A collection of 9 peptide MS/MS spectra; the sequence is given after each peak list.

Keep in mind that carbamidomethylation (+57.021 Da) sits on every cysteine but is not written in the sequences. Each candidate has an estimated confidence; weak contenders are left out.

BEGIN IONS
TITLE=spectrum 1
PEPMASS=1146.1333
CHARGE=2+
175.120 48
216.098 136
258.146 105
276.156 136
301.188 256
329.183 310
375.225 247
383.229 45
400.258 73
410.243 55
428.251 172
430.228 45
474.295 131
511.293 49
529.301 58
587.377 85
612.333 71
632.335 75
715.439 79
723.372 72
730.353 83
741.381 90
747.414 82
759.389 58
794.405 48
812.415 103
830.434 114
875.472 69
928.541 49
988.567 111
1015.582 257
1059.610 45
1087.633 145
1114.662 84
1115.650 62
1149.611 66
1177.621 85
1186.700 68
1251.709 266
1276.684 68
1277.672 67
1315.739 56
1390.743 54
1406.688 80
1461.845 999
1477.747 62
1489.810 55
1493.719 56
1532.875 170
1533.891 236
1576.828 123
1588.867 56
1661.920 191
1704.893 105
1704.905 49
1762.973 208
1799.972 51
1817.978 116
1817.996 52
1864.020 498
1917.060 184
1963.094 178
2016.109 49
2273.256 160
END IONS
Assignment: TGGIVTTEAPIHVSNVQLVVEK
Posterior probability: 99%
Modified residues: none
Mass error: -0.5 ppm
Explained intensity: 78%
Bonds covered: 16 of 21
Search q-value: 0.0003
Source protein: Large ribosomal subunit protein uL24 (rplX, A0ABY3Z3Q6)
Residues whose order the peaks leave open: T1-G3, P10-I11, N15-V16, E21-K22
Assignments:
1461.845 → y13
1864.020 → y17
329.183 → b4
1251.709 → y11
1015.582 → y9
301.188 → a4
375.225 → y3
1533.891 → y14 M+1
1762.973 → y16
1661.920 → y15
1917.060 → b19
1963.094 → y18
428.251 → b5
1532.875 → y14
276.156 → y2
216.098 → b3
474.295 → y4
1576.828 → b16
1817.978 → b18
830.434 → b9
258.146 → y2-H2O
1704.893 → b17
812.415 → b9-H2O
741.381 → b8-H2O
587.377 → y5
1177.621 → b12
1114.662 → y10
715.439 → y6
400.258 → a5
612.333 → b7-H2O
1276.684 → b13
759.389 → b8
529.301 → b6
410.243 → b5-H2O
1799.972 → b18-H2O
511.293 → b6-H2O
2016.109 → b20
928.541 → y8

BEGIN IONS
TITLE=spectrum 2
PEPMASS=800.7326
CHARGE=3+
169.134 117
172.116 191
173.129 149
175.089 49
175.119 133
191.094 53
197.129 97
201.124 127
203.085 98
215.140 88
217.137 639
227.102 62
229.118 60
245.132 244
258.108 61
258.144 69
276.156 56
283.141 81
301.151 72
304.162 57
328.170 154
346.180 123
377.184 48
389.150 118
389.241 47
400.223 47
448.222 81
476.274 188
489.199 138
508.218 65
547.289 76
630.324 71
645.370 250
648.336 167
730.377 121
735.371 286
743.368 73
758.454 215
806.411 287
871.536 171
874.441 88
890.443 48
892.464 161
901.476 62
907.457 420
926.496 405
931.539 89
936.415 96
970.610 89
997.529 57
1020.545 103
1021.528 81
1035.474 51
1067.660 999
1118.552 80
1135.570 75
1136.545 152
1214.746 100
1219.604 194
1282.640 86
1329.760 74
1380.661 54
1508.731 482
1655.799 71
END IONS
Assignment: MLTVGDKFPEFDLTACVSLEK
Posterior probability: 99%
Modified residues: only the fixed ones
Mass error: +0.3 ppm
Explained intensity: 50%
Bonds covered: 13 of 20
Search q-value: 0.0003
Source protein: Alkyl hydroperoxide reductase subunit C (SRIMR7_14270, A0ABY3YZ96)
Residues whose order the peaks leave open: M1-L2, V4-K7, P9-E10, C16-V17, E20-K21
Assignments:
217.137 → a2
1508.731 → y13
907.457 → y8
806.411 → y7
735.371 → y6
245.132 → b2
476.274 → y4
892.464 → b8
328.170 → b3-H2O
173.129 → int TV-CO
489.199 → int PEFD
201.124 → int TV
346.180 → b3
1020.545 → y9
197.129 → int LT-H2O
874.441 → b8-H2O
215.140 → int LT
1282.640 → y11
448.222 → int GDKF
1118.552 → b10
1135.570 → y10
301.151 → int GDK
1655.799 → y14
258.144 → y2-H2O
227.102 → int PE
229.118 → int DL
276.156 → y2
1380.661 → b12
890.443 → y8-NH3
400.223 → int VGDK
389.241 → y3

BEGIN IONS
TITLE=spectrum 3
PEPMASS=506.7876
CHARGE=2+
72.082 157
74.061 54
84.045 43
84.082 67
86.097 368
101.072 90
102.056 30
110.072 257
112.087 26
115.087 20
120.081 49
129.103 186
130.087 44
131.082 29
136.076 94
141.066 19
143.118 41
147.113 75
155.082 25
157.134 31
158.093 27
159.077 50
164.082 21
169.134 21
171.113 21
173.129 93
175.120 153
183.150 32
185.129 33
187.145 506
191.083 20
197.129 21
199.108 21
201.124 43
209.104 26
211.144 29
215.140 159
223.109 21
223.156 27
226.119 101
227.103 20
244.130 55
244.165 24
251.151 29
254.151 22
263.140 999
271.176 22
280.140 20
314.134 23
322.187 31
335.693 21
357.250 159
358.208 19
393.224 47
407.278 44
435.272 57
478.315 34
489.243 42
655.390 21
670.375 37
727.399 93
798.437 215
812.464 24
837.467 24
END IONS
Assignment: TLAGPTDPIK
Posterior probability: 99%
Modified residues: none
Mass error: +0.6 ppm
Explained intensity: 41%
Bonds covered: 5 of 9
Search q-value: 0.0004
Source protein: Nucleoside diphosphate kinase (ndkA, A0ABY3Z679)
Residues whose order the peaks leave open: T1-L2, P5-D7, P8-I9
Assignments:
187.145 → a2
86.097 → L/I immonium
798.437 → y8
129.103 → y1-H2O
357.250 → y3
215.140 → b2
226.119 → int AGP
727.399 → y7
147.113 → y1
84.082 → K-NH3 immonium
74.061 → a1
130.087 → y1-NH3
670.375 → y6
314.134 → int PTD
197.129 → b2-H2O
335.693 → y6 2+

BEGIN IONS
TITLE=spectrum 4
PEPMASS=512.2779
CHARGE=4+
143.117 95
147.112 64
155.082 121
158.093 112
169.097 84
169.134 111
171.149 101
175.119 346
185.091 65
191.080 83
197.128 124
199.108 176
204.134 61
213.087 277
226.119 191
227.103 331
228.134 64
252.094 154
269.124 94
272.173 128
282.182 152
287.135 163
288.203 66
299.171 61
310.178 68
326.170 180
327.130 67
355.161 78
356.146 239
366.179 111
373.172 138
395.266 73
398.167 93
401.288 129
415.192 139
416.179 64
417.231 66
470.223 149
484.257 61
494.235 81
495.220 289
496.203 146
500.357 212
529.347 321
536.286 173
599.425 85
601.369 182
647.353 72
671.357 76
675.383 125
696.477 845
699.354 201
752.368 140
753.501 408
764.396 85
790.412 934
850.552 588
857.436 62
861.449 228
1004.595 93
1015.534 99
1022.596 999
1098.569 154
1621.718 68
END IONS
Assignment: IDHVAHLSAATACGLGALLR
Posterior probability: 90%
Modified residues: only the fixed ones
Mass error: -0.7 ppm
Explained intensity: 13%
Bonds covered: 7 of 19
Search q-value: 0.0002
Source protein: 2-methylcitrate dehydratase (prpD, A0ABY3YSM0)
Residues whose order the peaks leave open: I1-H3, V4-A5, H6-A10, T11-L15, G16-A17
Assignments:
175.119 → y1
529.347 → y5
536.286 → b5
1098.569 → b11-H2O
401.288 → y3
158.093 → y1-NH3
366.179 → b3
1015.534 → b10
288.203 → y2

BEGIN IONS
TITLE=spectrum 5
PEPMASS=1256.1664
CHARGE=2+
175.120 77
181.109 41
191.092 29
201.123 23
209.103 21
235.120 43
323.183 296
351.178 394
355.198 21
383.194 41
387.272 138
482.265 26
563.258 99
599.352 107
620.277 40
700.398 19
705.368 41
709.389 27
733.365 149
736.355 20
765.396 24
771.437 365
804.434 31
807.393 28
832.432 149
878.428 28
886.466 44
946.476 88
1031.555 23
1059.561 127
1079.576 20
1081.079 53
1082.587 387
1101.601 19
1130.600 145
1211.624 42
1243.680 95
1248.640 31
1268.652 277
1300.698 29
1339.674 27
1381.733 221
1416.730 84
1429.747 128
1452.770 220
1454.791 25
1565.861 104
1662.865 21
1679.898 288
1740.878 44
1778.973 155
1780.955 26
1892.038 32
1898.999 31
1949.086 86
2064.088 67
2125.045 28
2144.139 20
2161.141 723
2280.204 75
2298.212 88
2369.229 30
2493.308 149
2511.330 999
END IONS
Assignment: AAAHPDGLVNLALGEPVDATPDVLR
Posterior probability: 99%
Modified residues: none
Mass error: +2.1 ppm
Explained intensity: 91%
Bonds covered: 20 of 24
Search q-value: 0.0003
Source protein: LL-diaminopimelate aminotransferase (dapL1, A0ABY3YSN7)
Residues whose order the peaks leave open: P16-V17, P21-D22, V23-L24
Assignments:
2511.330 → precursor
2161.141 → y21
351.178 → b4
1082.587 → y10
771.437 → y7
323.183 → a4
1679.898 → y16
1268.652 → y12
1381.733 → y13
1452.770 → y14
1778.973 → y17
733.365 → b8
832.432 → b9
1130.600 → b12
387.272 → y3
1429.747 → b15
1059.561 → b11
599.352 → y5
1565.861 → y15
563.258 → b6
1243.680 → b13
946.476 → b10
2298.212 → y22
1949.086 → y19
175.120 → y1
2280.204 → y22-H2O
2064.088 → y20
1081.079 → y21 2+
1740.878 → b18
886.466 → y8
235.120 → int HP
1211.624 → y11
705.368 → a8
383.194 → int PDGL
181.109 → int AH-CO
620.277 → b7
1892.038 → y18
804.434 → b17-H2O 2+
2369.229 → y23
1300.698 → b14
2125.045 → b22
482.265 → int PDGLV
1662.865 → y16-NH3
209.103 → int AH
2144.139 → y21-NH3
700.398 → y6

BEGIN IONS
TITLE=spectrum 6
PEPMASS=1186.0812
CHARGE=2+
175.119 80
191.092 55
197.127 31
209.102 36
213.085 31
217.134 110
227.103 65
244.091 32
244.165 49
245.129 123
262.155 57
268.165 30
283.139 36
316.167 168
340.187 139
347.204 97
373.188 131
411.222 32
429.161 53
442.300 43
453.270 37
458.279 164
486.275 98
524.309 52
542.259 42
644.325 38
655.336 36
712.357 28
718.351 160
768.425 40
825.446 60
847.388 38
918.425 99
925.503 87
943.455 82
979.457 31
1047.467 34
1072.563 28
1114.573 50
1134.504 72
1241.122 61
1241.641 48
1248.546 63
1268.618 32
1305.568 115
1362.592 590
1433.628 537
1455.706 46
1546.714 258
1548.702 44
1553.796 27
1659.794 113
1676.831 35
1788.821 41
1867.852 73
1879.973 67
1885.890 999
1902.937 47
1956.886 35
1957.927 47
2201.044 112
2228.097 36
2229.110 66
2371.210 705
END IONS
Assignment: GLPFAPELLAGGNSEAEGAQDATR
Posterior probability: 99%
Modified residues: none
Mass error: +1.1 ppm
Explained intensity: 69%
Bonds covered: 17 of 23
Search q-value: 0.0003
Source protein: Ribose operon repressor (rbsR2, A0ABY3Z973)
Residues whose order the peaks leave open: G1-L2, F4-A5, G18-D21, A22-T23
Assignments:
1885.890 → y19
1362.592 → y14
1433.628 → y15
1546.714 → y16
316.167 → int PFA
458.279 → a5
718.351 → y7
340.187 → int PEL
245.129 → int PF
1305.568 → y13
1659.794 → y17
2201.044 → y22
217.134 → int PF-CO
918.425 → y9
486.275 → b5
347.204 → y3
943.455 → y19 2+
175.119 → y1
1867.852 → y19-H2O
1134.504 → y11
227.103 → int PE
1248.546 → y12
825.446 → b8
524.309 → int PELLA
542.259 → int PFAPE
1788.821 → y18
847.388 → y8
453.270 → int PELL
1047.467 → y10
411.222 → int APEL
244.091 → int QD
268.165 → b3
712.357 → b7

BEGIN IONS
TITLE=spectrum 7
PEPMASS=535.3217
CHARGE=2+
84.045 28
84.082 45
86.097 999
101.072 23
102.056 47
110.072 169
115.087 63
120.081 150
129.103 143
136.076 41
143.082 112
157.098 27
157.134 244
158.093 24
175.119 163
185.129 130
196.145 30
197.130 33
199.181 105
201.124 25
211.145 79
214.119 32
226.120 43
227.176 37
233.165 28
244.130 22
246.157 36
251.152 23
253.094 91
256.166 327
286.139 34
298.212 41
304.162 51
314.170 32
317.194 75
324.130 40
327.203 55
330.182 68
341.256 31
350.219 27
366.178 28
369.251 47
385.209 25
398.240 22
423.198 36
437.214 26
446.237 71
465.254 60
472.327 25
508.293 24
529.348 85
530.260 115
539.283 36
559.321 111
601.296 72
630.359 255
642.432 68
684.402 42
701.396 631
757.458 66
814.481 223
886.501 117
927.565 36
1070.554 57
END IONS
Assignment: AALIAALEAAR
Posterior probability: 99%
Modified residues: none
Mass error: -0.3 ppm
Explained intensity: 64%
Bonds covered: 9 of 10
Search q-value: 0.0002
Source protein: Pyrroline-5-carboxylate reductase (proC1, A0ABY3Z0K5)
Residues whose order the peaks leave open: none
Assignments:
86.097 → L/I immonium
701.396 → y7
256.166 → b3
630.359 → y6
157.134 → int AL-CO
814.481 → y8
175.119 → y1
185.129 → int AL
143.082 → b2
559.321 → y5
199.181 → int LI-CO
317.194 → y3
446.237 → y4
115.087 → a2
102.056 → E immonium
369.251 → b4
298.212 → int ALI
227.176 → int LI
246.157 → y2
927.565 → y9
314.170 → int ALE
341.256 → a4
84.045 → E-H2O immonium
385.209 → int AALE
158.093 → y1-NH3

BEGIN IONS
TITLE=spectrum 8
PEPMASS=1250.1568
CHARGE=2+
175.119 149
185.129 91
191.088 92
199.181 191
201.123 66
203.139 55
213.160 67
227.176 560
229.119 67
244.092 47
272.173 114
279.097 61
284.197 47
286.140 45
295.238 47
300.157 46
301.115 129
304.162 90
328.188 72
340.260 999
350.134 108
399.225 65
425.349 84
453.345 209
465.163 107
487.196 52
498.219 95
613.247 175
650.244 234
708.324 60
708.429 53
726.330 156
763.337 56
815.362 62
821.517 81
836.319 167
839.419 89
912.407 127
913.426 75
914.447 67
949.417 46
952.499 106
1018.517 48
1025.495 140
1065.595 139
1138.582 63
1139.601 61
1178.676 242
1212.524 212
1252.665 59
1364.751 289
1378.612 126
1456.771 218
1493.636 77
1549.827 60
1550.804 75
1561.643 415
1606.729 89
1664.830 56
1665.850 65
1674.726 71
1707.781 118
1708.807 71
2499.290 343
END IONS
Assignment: IILLPDGVEDLWGQDYADLVALA
Posterior probability: 90%
Modified residues: none
Mass error: +1.8 ppm
Explained intensity: 47%
Bonds covered: 9 of 22
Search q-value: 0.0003
Source protein: ABC transporter ATP-binding protein YheS (yheS4, A0ABY3ZBA4)
Residues whose order the peaks leave open: P5-V8, E9-D10, G13-Q14, D15-A21, L22-A23
Assignments:
340.260 → b3
227.176 → b2
1364.751 → b12
1178.676 → b11
453.345 → b4
199.181 → a2
613.247 → int PDGVED
1065.595 → b10
301.115 → int GQD
350.134 → int DYA
465.163 → int DYAD
498.219 → int PDGVE
185.129 → y2-H2O
425.349 → a4
821.517 → b8
328.188 → int DLV
399.225 → int ADLV
1549.827 → b14
203.139 → y2
487.196 → int WGQD
284.197 → int LVA
300.157 → int ADL
286.140 → int GVE

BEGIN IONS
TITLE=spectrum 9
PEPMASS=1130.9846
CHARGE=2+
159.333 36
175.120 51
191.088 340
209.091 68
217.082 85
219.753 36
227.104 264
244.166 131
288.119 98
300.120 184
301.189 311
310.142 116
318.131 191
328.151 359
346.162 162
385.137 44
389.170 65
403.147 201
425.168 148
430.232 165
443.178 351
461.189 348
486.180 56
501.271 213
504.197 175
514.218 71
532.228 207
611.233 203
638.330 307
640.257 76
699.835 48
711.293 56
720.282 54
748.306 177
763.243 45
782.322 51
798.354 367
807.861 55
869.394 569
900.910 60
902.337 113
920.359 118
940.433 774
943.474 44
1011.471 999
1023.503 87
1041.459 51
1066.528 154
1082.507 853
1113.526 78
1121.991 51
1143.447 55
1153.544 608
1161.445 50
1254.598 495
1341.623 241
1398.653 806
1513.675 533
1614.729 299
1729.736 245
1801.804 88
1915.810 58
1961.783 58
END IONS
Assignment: (+42.01)-TTTDADTDGSTAAAAACHAEGPK
Posterior probability: 99%
Modified residues: acetylation on the N-terminus
Mass error: -0.1 ppm
Explained intensity: 84%
Bonds covered: 19 of 22
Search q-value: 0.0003
Source protein: Copper-sensing transcriptional repressor CsoR (csoR, A0ABY3Z2Q6)
Residues whose order the peaks leave open: T1-T3, P22-K23
Assignments:
1011.471 → y10
1082.507 → y11
1398.653 → y15
940.433 → y9
1153.544 → y12
869.394 → y8
1513.675 → y16
1254.598 → y13
798.354 → y7
328.151 → b3-H2O
443.178 → b4-H2O
461.189 → b4
301.189 → y3
638.330 → y6
1614.729 → y17
227.104 → b2-H2O
1729.736 → y18
1341.623 → y14
501.271 → y5
532.228 → b5
403.147 → int TDAD
318.131 → int TTD
300.120 → int TTD-H2O
748.306 → b7
430.232 → y4
346.162 → b3
244.166 → y2
920.359 → b9
902.337 → b9-H2O
288.119 → int TDA
217.082 → int TD
514.218 → b5-H2O
389.170 → int TTDA
900.910 → y19 2+
1915.810 → y20
807.861 → y17 2+
1121.991 → precursor-H2O 2+
1161.445 → b12-H2O
699.835 → y15 2+

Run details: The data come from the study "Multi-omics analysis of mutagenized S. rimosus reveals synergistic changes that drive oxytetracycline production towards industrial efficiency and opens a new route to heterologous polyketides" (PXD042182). The sample material stems from Streptomyces rimosus subsp. rimosus. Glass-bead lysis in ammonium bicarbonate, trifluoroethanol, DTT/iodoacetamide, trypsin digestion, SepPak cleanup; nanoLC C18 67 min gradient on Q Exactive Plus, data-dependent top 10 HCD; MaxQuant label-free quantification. Cleaved with trypsin. Peaks come from MaxQuant's processed lists, in which most multiply charged fragments are given as 1+.